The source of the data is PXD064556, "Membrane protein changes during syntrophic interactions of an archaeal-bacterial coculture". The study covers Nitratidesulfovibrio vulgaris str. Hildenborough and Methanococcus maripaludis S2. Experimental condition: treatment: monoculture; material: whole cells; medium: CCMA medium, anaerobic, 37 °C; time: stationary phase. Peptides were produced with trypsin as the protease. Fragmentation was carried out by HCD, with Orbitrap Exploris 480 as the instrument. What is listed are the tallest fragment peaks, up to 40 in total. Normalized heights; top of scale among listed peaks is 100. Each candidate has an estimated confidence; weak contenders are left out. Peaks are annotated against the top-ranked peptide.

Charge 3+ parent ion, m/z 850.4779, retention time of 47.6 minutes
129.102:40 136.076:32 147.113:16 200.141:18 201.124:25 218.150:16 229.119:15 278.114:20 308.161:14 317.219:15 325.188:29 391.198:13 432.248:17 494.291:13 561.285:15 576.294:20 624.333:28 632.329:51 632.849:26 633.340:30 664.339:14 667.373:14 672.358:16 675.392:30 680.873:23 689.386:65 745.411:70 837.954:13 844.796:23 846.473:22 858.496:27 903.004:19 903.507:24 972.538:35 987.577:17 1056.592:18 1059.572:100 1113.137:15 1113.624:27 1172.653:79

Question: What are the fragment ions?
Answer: y1+ = 147.113; y2+ = 218.150; y3+ = 317.219; y4+ = 432.248; y5+ = 561.285; y6+ = 632.329; y7+ = 745.411; y8+ = 858.496; y9+ = 972.538; y10+ = 1059.572; y11+ = 1172.653; y20++ = 1113.137; b3+ = 325.188; b5+ = 576.294; b6+ = 689.386; b9+ = 987.577; b9++ = 494.291; b11++ = 632.849; b15++ = 846.473; b16++ = 903.004; y1-H2O+ = 129.102; y2-H2O+ = 200.141; y2-NH3+ = 201.124; b3-NH3+ = 308.161; b6-NH3+ = 672.358; b11-NH3++ = 624.333; b12-NH3++ = 680.873; b15-NH3++ = 837.954; prec-NH3+++ = 844.796; internal-YN = 278.114; internal-IYN = 391.198; imm. Y = 136.076; b16++ 13C = 903.507

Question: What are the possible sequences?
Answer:
1. NPINHIGKIYNILSNIIAEDVAK (very strong, 99%)

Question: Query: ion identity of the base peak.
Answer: m/z 1059.572 is identified as y10+, representing the last 10 residues (SNIIAEDVAK), charge 1+.

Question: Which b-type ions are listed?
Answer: b3, b5, b6, b9, b11, b15 and b16.

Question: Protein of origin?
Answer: S-adenosylmethionine synthase (mat, P0CW63, Methanococcus maripaludis), residues 313 to 335.

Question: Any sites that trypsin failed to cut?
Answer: The number of missed sites is 1: after K8.